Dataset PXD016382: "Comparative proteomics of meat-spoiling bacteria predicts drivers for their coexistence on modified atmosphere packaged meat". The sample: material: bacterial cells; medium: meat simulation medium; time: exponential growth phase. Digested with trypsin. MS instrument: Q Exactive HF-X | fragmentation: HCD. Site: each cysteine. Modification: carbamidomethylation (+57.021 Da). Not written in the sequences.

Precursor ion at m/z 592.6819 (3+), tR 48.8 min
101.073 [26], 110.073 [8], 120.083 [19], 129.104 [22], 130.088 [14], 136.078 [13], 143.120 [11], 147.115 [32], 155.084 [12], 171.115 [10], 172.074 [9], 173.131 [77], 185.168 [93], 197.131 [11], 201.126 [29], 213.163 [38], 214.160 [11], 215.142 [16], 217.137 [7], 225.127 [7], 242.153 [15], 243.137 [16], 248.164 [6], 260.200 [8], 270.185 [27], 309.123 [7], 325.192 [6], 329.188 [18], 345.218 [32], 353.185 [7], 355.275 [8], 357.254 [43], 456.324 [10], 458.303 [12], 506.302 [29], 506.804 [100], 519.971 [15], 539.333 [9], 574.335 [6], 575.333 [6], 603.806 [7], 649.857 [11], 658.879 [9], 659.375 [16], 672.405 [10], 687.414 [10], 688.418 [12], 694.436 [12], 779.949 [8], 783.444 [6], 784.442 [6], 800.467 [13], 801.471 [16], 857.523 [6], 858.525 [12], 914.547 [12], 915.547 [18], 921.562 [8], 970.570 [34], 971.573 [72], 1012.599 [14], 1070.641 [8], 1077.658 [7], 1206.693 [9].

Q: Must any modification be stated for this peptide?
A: Nope.

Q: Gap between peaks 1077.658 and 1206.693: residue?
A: Peak-to-peak difference 129.035; matches glutamate (E), residue mass 129.043.

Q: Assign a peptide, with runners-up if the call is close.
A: SIQLQEGVNIHVLPTK, probability 99%

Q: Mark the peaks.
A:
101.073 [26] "immonium Q", 110.073 [8] "immonium H", 120.083 [19] "none", 129.104 [22] "y1-H2O", 130.088 [14] "y1-NH3", 136.078 [13] "none", 143.120 [11] "none", 147.115 [32] "y1", 155.084 [12] "none", 171.115 [10] "none", 172.074 [9] "none", 173.131 [77] "a2", 185.168 [93] "none", 197.131 [11] "none", 201.126 [29] "b2", 213.163 [38] "none", 214.160 [11] "none", 215.142 [16] "none", 217.137 [7] "none", 225.127 [7] "none", 242.153 [15] "none", 243.137 [16] "none", 248.164 [6] "y2", 260.200 [8] "none", 270.185 [27] "y5-H2O^2", 309.123 [7] "none", 325.192 [6] "none", 329.188 [18] "b3", 345.218 [32] "y3", 353.185 [7] "none", 355.275 [8] "none", 357.254 [43] "none", 456.324 [10] "none", 458.303 [12] "y4", 506.302 [29] "none", 506.804 [100] "none", 519.971 [15] "none", 539.333 [9] "y10^2", 574.335 [6] "none", 575.333 [6] "none", 603.806 [7] "none", 649.857 [11] "none", 658.879 [9] "y12-H2O^2", 659.375 [16] "y12-NH3^2", 672.405 [10] "none", 687.414 [10] "none", 688.418 [12] "none", 694.436 [12] "y6", 779.949 [8] "y14-NH3^2", 783.444 [6] "none", 784.442 [6] "none", 800.467 [13] "none", 801.471 [16] "none", 857.523 [6] "none", 858.525 [12] "none", 914.547 [12] "none", 915.547 [18] "none", 921.562 [8] "y8", 970.570 [34] "none", 971.573 [72] "none", 1012.599 [14] "none", 1070.641 [8] "none", 1077.658 [7] "y10", 1206.693 [9] "y11".
Further peaks fit a co-eluting peptide: IVGLQTDVPLK (2+, m/z 591.87): b2 213.16, y2 260.20, y3 357.25, y4 456.32, y6 672.41, y7 800.47, y9 970.57